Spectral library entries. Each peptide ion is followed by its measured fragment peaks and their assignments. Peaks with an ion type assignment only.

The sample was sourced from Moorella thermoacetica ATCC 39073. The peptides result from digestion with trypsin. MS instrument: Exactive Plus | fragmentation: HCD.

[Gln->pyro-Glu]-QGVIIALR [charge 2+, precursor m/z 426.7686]
72.081 26 imm V
84.045 2 a1
86.097 100 imm L/I
112.087 2 imm R-NH3
157.133 2 int. IA-CO
158.092 3 y1-NH3
175.118 19 y1
185.128 2 int. IA
199.180 5 int. II-CO
227.175 1 int. II
240.133 6 a3
268.129 2 b3
271.176 3 y2-NH3
288.202 5 y2
342.211 2 y3-NH3
353.217 12 a4
359.239 38 y3
381.213 6 b4
455.293 1 y4-NH3
472.323 33 y4
585.406 7 y5
Confidence: firm